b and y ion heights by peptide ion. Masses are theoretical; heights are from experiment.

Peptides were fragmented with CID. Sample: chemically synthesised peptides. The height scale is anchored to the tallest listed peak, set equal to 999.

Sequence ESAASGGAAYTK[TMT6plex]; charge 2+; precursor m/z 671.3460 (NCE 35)
mz 359.156 intensity 69 "b4"
mz 376.276 intensity 344 "y1"
mz 477.323 intensity 930 "y2"
mz 492.272 intensity 69 "y8²⁺"
mz 503.210 intensity 69 "b6"
mz 527.790 intensity 103 "y9²⁺"
mz 560.231 intensity 69 "b7"
mz 563.309 intensity 138 "y10²⁺"
mz 606.825 intensity 69 "y11²⁺"
mz 631.268 intensity 207 "b8"
mz 640.387 intensity 999 "y3"
mz 702.305 intensity 207 "b9"
mz 711.424 intensity 758 "y4"
mz 782.461 intensity 207 "y5"
mz 839.482 intensity 276 "y6"
mz 865.369 intensity 276 "b10"
mz 896.504 intensity 413 "y7"
mz 966.416 intensity 138 "b11"
mz 983.536 intensity 276 "y8"

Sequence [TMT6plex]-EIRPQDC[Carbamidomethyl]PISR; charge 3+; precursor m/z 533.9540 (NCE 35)
mz 175.119 intensity 90 "y1"
mz 236.648 intensity 20 "y4²⁺"
mz 262.151 intensity 30 "y2"
mz 314.703 intensity 170 "b3²⁺"
mz 359.213 intensity 190 "b1"
mz 363.229 intensity 10 "b4²⁺"
mz 375.235 intensity 20 "y3"
mz 427.258 intensity 50 "b5²⁺"
mz 438.206 intensity 90 "y7²⁺"
mz 472.297 intensity 270 "b2"
mz 484.772 intensity 999 "b6²⁺"
mz 486.732 intensity 110 "y8²⁺"
mz 564.783 intensity 300 "y9²⁺"
mz 613.313 intensity 70 "b8²⁺"
mz 621.325 intensity 549 "y10²⁺"
mz 628.398 intensity 60 "b3"
mz 632.318 intensity 619 "y5"
mz 669.856 intensity 260 "b9²⁺"
mz 713.372 intensity 280 "b10²⁺"
mz 747.345 intensity 80 "y6"
mz 875.404 intensity 20 "y7"
mz 968.536 intensity 170 "b6"
mz 972.457 intensity 60 "y8"

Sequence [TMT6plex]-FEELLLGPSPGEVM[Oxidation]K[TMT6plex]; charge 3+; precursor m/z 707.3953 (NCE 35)
mz 311.693 intensity 30 "y3²⁺"
mz 376.276 intensity 110 "y1"
mz 377.239 intensity 20 "b1"
mz 453.252 intensity 999 "y6²⁺"
mz 496.768 intensity 20 "y7²⁺"
mz 523.311 intensity 260 "y2"
mz 545.294 intensity 899 "y8²⁺"
mz 573.805 intensity 919 "y9²⁺"
mz 622.380 intensity 380 "y3"
mz 630.347 intensity 280 "y10²⁺"
mz 635.324 intensity 30 "b3"
mz 686.889 intensity 110 "y11²⁺"
mz 748.408 intensity 120 "b4"
mz 751.422 intensity 60 "y4"
mz 807.952 intensity 10 "y13²⁺"
mz 808.444 intensity 90 "y5"
mz 861.492 intensity 410 "b5"
mz 872.474 intensity 30 "y14²⁺"
mz 905.496 intensity 360 "y6"
mz 974.576 intensity 799 "b6"
mz 992.528 intensity 20 "y7"
mz 1031.597 intensity 509 "b7"
mz 1089.581 intensity 120 "y8"
mz 1128.650 intensity 10 "b8"
mz 1146.603 intensity 70 "y9"
mz 1215.682 intensity 250 "b9"
mz 1259.687 intensity 20 "y10"

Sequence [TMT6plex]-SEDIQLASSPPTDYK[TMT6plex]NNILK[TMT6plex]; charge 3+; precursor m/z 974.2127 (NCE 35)
mz 317.202 intensity 10 "b1"
mz 376.276 intensity 110 "y1"
mz 446.245 intensity 60 "b2"
mz 489.360 intensity 100 "y2"
mz 561.272 intensity 470 "b3"
mz 594.397 intensity 30 "y6²⁺"
mz 602.444 intensity 40 "y3"
mz 674.356 intensity 130 "b4"
mz 675.929 intensity 999 "y7²⁺"
mz 716.487 intensity 60 "y4"
mz 733.443 intensity 60 "y8²⁺"
mz 783.966 intensity 20 "y9²⁺"
mz 802.414 intensity 350 "b5"
mz 830.530 intensity 100 "y5"
mz 832.493 intensity 80 "y10²⁺"
mz 881.019 intensity 749 "y11²⁺"
mz 915.498 intensity 290 "b6"
mz 924.535 intensity 170 "y12²⁺"
mz 986.536 intensity 220 "b7"
mz 1003.570 intensity 290 "y14²⁺"
mz 1046.054 intensity 60 "b15²⁺"
mz 1060.112 intensity 180 "y15²⁺"
mz 1073.568 intensity 140 "b8"
mz 1103.076 intensity 40 "b16²⁺"
mz 1124.141 intensity 170 "y16²⁺"
mz 1160.097 intensity 60 "b17²⁺"
mz 1160.600 intensity 250 "b9"
mz 1180.683 intensity 380 "y17²⁺"
mz 1187.788 intensity 40 "y6"
mz 1216.639 intensity 100 "b18²⁺"
mz 1238.197 intensity 30 "y18²⁺"
mz 1273.181 intensity 80 "b19²⁺"
mz 1302.718 intensity 20 "y19²⁺"
mz 1350.851 intensity 70 "y7"
mz 1465.878 intensity 20 "y8"
mz 1566.926 intensity 10 "y9"
mz 1570.780 intensity 130 "b13"
mz 1663.978 intensity 40 "y10"
mz 1761.031 intensity 70 "y11"
mz 1848.063 intensity 10 "y12"
mz 1935.095 intensity 10 "y13"

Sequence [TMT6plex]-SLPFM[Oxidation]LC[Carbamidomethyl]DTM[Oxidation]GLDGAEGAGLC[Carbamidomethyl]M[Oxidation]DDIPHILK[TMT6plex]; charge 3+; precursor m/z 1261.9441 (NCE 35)
mz 370.255 intensity 49 "y4²⁺"
mz 376.276 intensity 146 "y1"
mz 418.781 intensity 73 "y5²⁺"
mz 430.286 intensity 146 "b2"
mz 475.323 intensity 195 "y6²⁺"
mz 489.360 intensity 317 "y2"
mz 532.837 intensity 122 "y7²⁺"
mz 602.444 intensity 171 "y3"
mz 663.868 intensity 49 "y9²⁺"
mz 674.407 intensity 97 "b4"
mz 739.503 intensity 73 "y4"
mz 743.883 intensity 73 "y10²⁺"
mz 800.425 intensity 49 "y11²⁺"
mz 821.443 intensity 146 "b5"
mz 828.936 intensity 171 "y12²⁺"
mz 836.556 intensity 999 "y5"
mz 892.965 intensity 341 "y14²⁺"
mz 934.527 intensity 122 "b6"
mz 949.640 intensity 219 "y6"
mz 957.487 intensity 73 "y15²⁺"
mz 993.005 intensity 73 "y16²⁺"
mz 1021.516 intensity 877 "y17²⁺"
mz 1064.667 intensity 122 "y7"
mz 1079.030 intensity 122 "y18²⁺"
mz 1094.558 intensity 73 "b7"
mz 1135.572 intensity 49 "y19²⁺"
mz 1164.082 intensity 122 "y20²⁺"
mz 1179.693 intensity 97 "y8"
mz 1209.585 intensity 317 "b8"
mz 1237.600 intensity 49 "y21²⁺"
mz 1288.124 intensity 49 "y22²⁺"
mz 1310.632 intensity 73 "b9"
mz 1326.729 intensity 49 "y9"
mz 1345.637 intensity 73 "y23²⁺"
mz 1457.668 intensity 122 "b10"
mz 1482.195 intensity 24 "y25²⁺"
mz 1486.760 intensity 49 "y10"
mz 1514.689 intensity 49 "b11"
mz 1591.694 intensity 146 "b27²⁺"
mz 1599.844 intensity 24 "y11"
mz 1627.773 intensity 171 "b12"
mz 1629.247 intensity 122 "y27²⁺"
mz 1648.236 intensity 171 "b28²⁺"
mz 1656.865 intensity 73 "y12"
mz 1677.773 intensity 195 "y28²⁺"
mz 1704.778 intensity 244 "b29²⁺"
mz 1727.902 intensity 24 "y13"
mz 1734.315 intensity 73 "y29²⁺"
mz 1742.800 intensity 268 "b13"
mz 1913.966 intensity 24 "y15"
mz 1999.901 intensity 49 "b16"

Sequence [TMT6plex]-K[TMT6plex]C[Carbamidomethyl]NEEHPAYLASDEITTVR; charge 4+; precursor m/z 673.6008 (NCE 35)
mz 274.187 intensity 10 "y2"
mz 294.218 intensity 10 "b1²⁺"
mz 375.235 intensity 40 "y3"
mz 417.222 intensity 10 "y7²⁺"
mz 419.553 intensity 80 "b6³⁺"
mz 431.254 intensity 10 "b3²⁺"
mz 451.904 intensity 70 "b7³⁺"
mz 460.738 intensity 10 "y8²⁺"
mz 475.583 intensity 519 "b8³⁺"
mz 476.283 intensity 240 "y4"
mz 495.776 intensity 100 "b4²⁺"
mz 529.938 intensity 999 "b9³⁺"
mz 552.798 intensity 10 "y10²⁺"
mz 560.297 intensity 110 "b5²⁺"
mz 567.953 intensity 689 "y15³⁺"
mz 587.428 intensity 50 "b1"
mz 589.367 intensity 110 "y5"
mz 591.312 intensity 569 "b11³⁺"
mz 610.967 intensity 70 "y16³⁺"
mz 620.322 intensity 170 "b12³⁺"
mz 628.827 intensity 649 "b6²⁺"
mz 634.330 intensity 50 "y11²⁺"
mz 648.981 intensity 100 "y17³⁺"
mz 658.665 intensity 220 "b13³⁺"
mz 701.679 intensity 270 "b14³⁺"
mz 702.325 intensity 130 "y18³⁺"
mz 712.871 intensity 110 "b8²⁺"
mz 718.409 intensity 180 "y6"
mz 739.373 intensity 170 "b15³⁺"
mz 747.459 intensity 10 "b2"
mz 773.056 intensity 70 "b16³⁺"
mz 786.904 intensity 10 "y14²⁺"
mz 794.403 intensity 80 "b9²⁺"
mz 833.436 intensity 170 "y7"
mz 839.761 intensity 30 "b18³⁺"
mz 850.945 intensity 100 "b10²⁺"
mz 886.464 intensity 70 "b11²⁺"
mz 915.947 intensity 80 "y16²⁺"
mz 920.468 intensity 300 "y8"
mz 929.980 intensity 30 "b12²⁺"
mz 987.493 intensity 30 "b13²⁺"
mz 991.505 intensity 230 "y9"
mz 1052.015 intensity 10 "b14²⁺"
mz 1052.984 intensity 30 "y18²⁺"
mz 1104.589 intensity 60 "y10"
mz 1267.653 intensity 60 "y11"

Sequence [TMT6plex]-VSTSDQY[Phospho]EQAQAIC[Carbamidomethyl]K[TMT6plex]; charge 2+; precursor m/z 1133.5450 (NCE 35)
mz 329.239 intensity 80 "b1"
mz 376.276 intensity 180 "y1"
mz 416.271 intensity 80 "b2"
mz 517.318 intensity 90 "b3"
mz 536.306 intensity 539 "y2"
mz 604.350 intensity 90 "b4"
mz 649.390 intensity 300 "y3"
mz 719.377 intensity 999 "b5"
mz 720.428 intensity 639 "y4"
mz 831.873 intensity 140 "y11²⁺"
mz 847.436 intensity 190 "b6"
mz 848.486 intensity 360 "y5"
mz 875.389 intensity 20 "y12²⁺"
mz 919.523 intensity 370 "y6"
mz 969.429 intensity 20 "y14²⁺"
mz 1047.582 intensity 300 "y7"
mz 1090.466 intensity 180 "b7"
mz 1176.624 intensity 190 "y8"
mz 1219.508 intensity 190 "b8"
mz 1347.567 intensity 200 "b9"
mz 1418.604 intensity 210 "b10"
mz 1419.654 intensity 210 "y9"
mz 1546.662 intensity 260 "b11"
mz 1547.713 intensity 190 "y10"
mz 1617.699 intensity 170 "b12"
mz 1662.740 intensity 80 "y11"
mz 1730.784 intensity 270 "b13"
mz 1749.772 intensity 110 "y12"
mz 1850.819 intensity 60 "y13"
mz 1890.814 intensity 70 "b14"
mz 1937.851 intensity 150 "y14"

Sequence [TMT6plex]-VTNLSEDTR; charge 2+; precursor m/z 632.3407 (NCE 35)
mz 276.167 intensity 669 "y2"
mz 329.239 intensity 50 "b1"
mz 391.194 intensity 30 "y3"
mz 430.286 intensity 20 "b2"
mz 544.329 intensity 30 "b3"
mz 607.268 intensity 20 "y5"
mz 657.413 intensity 50 "b4"
mz 744.445 intensity 30 "b5"
mz 834.395 intensity 10 "y7"
mz 873.488 intensity 70 "b6"
mz 935.443 intensity 70 "y8"
mz 988.515 intensity 999 "b7"
mz 1089.562 intensity 40 "b8"

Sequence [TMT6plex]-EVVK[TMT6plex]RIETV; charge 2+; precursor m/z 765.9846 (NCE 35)
mz 359.213 intensity 100 "b1"
mz 458.281 intensity 90 "b2"
mz 535.858 intensity 270 "b5²⁺"
mz 537.348 intensity 50 "y7²⁺"
mz 557.350 intensity 40 "b3"
mz 586.882 intensity 390 "y8²⁺"
mz 592.400 intensity 110 "b6²⁺"
mz 617.362 intensity 50 "y5"
mz 656.921 intensity 999 "b7²⁺"
mz 707.445 intensity 350 "b8²⁺"
mz 914.608 intensity 40 "b4"
mz 974.620 intensity 70 "y6"
mz 1073.688 intensity 100 "y7"
mz 1172.756 intensity 100 "y8"
mz 1312.835 intensity 10 "b7"

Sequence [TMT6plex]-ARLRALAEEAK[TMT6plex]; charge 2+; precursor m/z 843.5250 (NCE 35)
mz 301.207 intensity 37 "b1"
mz 376.276 intensity 314 "y1"
mz 447.313 intensity 999 "y2"
mz 455.811 intensity 37 "b6²⁺"
mz 457.308 intensity 222 "b2"
mz 491.330 intensity 37 "b7²⁺"
mz 555.851 intensity 426 "b8²⁺"
mz 558.832 intensity 222 "y8²⁺"
mz 570.393 intensity 37 "b3"
mz 576.355 intensity 888 "y3"
mz 615.374 intensity 37 "y9²⁺"
mz 620.372 intensity 814 "b9²⁺"
mz 655.891 intensity 444 "b10²⁺"
mz 693.425 intensity 111 "y10²⁺"
mz 705.398 intensity 204 "y4"
mz 726.494 intensity 240 "b4"
mz 776.435 intensity 240 "y5"
mz 797.531 intensity 92 "b5"
mz 889.519 intensity 259 "y6"
mz 910.615 intensity 55 "b6"
mz 960.556 intensity 647 "y7"
mz 981.652 intensity 333 "b7"
mz 1110.694 intensity 814 "b8"
mz 1116.657 intensity 166 "y8"
mz 1229.741 intensity 259 "y9"
mz 1239.737 intensity 444 "b9"
mz 1310.774 intensity 204 "b10"
mz 1385.843 intensity 19 "y10"